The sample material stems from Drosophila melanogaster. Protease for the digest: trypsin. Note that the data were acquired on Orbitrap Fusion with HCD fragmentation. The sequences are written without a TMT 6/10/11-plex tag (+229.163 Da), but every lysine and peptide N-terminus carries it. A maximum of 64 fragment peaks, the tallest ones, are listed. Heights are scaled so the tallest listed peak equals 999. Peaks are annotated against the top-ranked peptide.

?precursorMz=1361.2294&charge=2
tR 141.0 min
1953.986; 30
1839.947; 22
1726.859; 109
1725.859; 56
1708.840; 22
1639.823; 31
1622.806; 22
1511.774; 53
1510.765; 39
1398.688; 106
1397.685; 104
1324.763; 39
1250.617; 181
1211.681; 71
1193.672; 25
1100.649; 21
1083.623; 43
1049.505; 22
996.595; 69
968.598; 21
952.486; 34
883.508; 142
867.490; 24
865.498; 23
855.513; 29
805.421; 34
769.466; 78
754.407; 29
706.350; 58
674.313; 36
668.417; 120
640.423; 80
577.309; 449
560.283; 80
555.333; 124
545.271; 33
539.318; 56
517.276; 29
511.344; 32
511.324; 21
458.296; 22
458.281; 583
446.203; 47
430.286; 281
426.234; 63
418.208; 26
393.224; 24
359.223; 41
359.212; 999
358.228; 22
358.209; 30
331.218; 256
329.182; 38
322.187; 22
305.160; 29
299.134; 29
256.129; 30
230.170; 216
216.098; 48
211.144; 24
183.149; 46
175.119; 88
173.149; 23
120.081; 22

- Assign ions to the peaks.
  y1	175.119
y2	322.187
y3	393.224
y5	577.309
y6	706.350
y7	805.421
y8	952.486
y11	1250.617
y12	1397.685
y13	1510.765
y15	1725.859
b1	359.212
b2	458.281
b3	555.333
b4	668.417
b5	769.466
b6	883.508
b7	996.595
b8	1083.623
b9	1211.681
b10	1324.763
y2-NH3	305.160
y5-NH3	560.283
y9-NH3	1049.505
y15-NH3	1708.840
b6-H2O	865.498
b9-H2O	1193.672
a1	331.218
a2	430.286
a4	640.423
a6	855.513
a7	968.598
internal PI-CO	183.149
internal PI	211.144
internal TN	216.098
internal PSA	256.129
internal PSN	299.134
internal ITN	329.182
internal PITN	426.234
internal FPSN	446.203
internal PITNI	539.318
internal PSNFV	545.271
internal PSNFVE	674.313
imm F	120.081
cleaved tag	230.170
y12 iso1	1398.688
y13 iso1	1511.774
y15 iso1	1726.859

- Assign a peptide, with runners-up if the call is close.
  EVPITNISQIFPSNFVEPSAFR
Probability: 99%

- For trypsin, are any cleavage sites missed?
  Zero missed sites.

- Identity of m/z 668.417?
  m/z 668.417 is due to b4, that is, the first 4 residues (EVPI), charge 1+.